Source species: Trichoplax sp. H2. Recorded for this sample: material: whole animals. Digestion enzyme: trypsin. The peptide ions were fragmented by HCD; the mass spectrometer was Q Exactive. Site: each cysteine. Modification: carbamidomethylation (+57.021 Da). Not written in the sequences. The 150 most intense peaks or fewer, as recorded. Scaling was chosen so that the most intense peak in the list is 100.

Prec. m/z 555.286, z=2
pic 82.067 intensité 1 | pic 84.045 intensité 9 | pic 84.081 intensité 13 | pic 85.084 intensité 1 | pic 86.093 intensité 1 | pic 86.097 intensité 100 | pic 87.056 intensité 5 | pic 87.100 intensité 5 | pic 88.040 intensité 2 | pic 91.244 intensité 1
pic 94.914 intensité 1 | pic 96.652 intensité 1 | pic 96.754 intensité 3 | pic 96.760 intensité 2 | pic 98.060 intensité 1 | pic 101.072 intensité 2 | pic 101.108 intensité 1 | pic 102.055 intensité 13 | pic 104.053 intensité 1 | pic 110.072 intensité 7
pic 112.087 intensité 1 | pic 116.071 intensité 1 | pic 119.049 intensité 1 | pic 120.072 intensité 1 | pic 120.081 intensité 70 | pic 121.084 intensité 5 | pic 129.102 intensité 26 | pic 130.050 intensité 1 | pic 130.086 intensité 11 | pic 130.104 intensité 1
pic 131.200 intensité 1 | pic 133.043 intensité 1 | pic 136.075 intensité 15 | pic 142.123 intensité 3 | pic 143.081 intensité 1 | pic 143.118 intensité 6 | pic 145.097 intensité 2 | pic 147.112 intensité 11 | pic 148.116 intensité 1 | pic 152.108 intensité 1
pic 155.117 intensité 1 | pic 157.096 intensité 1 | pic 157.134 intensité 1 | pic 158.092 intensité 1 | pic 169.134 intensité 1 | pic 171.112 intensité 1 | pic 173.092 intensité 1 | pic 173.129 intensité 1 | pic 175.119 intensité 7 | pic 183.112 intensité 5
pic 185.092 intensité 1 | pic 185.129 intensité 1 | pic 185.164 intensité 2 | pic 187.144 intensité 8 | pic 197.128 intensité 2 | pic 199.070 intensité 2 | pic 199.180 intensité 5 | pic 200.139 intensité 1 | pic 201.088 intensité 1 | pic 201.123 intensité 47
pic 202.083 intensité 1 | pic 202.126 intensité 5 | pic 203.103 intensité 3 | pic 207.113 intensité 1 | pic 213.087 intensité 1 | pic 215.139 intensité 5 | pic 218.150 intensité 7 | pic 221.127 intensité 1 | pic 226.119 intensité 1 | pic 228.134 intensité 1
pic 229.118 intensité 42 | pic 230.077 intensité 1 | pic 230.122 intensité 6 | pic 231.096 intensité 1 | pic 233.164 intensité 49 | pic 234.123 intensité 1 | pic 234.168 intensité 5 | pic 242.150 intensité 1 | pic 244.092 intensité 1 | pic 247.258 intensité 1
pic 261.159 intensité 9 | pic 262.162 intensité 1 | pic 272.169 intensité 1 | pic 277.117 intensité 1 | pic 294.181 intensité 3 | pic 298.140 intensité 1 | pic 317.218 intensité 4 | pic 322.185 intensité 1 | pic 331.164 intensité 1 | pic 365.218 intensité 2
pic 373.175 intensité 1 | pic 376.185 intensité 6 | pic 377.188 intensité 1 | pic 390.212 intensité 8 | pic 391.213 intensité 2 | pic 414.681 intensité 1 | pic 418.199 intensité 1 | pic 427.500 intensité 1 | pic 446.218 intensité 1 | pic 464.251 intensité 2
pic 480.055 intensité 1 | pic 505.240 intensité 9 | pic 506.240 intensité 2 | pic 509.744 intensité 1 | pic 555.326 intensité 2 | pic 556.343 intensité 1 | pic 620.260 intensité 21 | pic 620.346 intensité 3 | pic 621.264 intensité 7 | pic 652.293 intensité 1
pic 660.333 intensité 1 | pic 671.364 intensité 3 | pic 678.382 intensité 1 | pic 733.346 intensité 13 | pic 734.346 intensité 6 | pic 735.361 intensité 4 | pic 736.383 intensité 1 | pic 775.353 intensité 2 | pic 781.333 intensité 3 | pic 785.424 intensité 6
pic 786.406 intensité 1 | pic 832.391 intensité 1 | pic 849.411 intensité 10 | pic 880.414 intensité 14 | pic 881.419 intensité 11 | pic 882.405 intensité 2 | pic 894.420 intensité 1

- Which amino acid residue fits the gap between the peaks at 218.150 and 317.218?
  The distance between the peaks is 99.068, which fits the residue mass of valine (V), 99.068.

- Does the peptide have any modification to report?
  Affirmative: oxidation on M7.

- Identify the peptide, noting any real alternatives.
  1) LFNDGVM(+15.99)VAK 99%

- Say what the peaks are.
  84.081 (immonium K-NH3); 85.084 (immonium K-NH3 iso1); 86.097 (immonium L/I); 87.056 (immonium N); 87.100 (immonium L/I iso1); 88.040 (immonium D); 101.108 (immonium K); 104.053 (immonium M); 120.081 (immonium F); 121.084 (immonium F iso1); 129.102 (y1-H2O); 130.086 (y1-NH3); 130.104 (y1-H2O iso1); 143.118 (internal VA-CO); 147.112 (y1); 148.116 (y1 iso1); 157.096 (internal GV); 171.112 (internal VA); 200.139 (y2-H2O); 201.123 (y2-NH3); 202.083 (internal ND-CO); 202.126 (y2-NH3 iso1); 218.150 (y2); 230.077 (internal ND); 233.164 (a2); 234.168 (a2 iso1); 261.159 (b2); 262.162 (b2 iso1); 317.218 (y3); 464.251 (y4); 556.343 (y6-CH4SO); 620.346 (y6); 735.361 (y7); 775.353 (b7-H2O); 832.391 (y8-NH3); 849.411 (y8)

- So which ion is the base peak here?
  The peak at m/z 86.097 is immonium L/I: the immonium ion of leucine or isoleucine.

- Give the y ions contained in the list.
  y1, y2, y3, y4, y6, y7 and y8.

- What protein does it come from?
  Plectin/eS10 N-terminal domain-containing protein (TRIADDRAFT_36386, B3S5Q3, Trichoplax adhaerens), residues 15 to 24.